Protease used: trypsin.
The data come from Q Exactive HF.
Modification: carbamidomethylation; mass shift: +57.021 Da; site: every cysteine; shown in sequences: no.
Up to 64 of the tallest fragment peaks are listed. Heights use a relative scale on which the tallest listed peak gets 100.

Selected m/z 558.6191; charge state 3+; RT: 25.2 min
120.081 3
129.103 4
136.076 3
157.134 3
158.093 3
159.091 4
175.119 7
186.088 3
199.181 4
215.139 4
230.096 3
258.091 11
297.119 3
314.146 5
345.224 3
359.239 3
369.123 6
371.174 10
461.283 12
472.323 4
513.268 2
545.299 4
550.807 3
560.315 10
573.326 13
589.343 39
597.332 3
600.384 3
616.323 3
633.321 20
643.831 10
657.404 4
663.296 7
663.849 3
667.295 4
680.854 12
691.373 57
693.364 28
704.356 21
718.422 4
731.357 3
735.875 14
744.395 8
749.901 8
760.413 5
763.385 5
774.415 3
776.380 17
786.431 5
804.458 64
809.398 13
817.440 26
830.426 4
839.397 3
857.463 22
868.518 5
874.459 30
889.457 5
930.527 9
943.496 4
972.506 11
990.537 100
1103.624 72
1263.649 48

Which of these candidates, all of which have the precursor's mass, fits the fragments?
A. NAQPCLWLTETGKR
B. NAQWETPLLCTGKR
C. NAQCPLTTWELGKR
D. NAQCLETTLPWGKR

A, that is, NAQPCLWLTETGKR. Matches among the b and y ions: 10 for A, 5 for B, 6 for C and 4 for D.

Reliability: 0.99
Ion assignments:
y8+ 990.537
y9+ 1103.624
y7+ 804.458
y6+ 691.373
y10+ 1263.649
y12-H2O++ 735.875
y4+ 461.283
y11++ 680.854
int(PC) 258.091
int(PCL) 371.174
y1+ 175.119
b3+ 314.146
Imm-W 159.091
int(LT) 215.139
int(PC-CO) 230.096
a2+ 158.093
b3-NH3+ 297.119
b2+ 186.088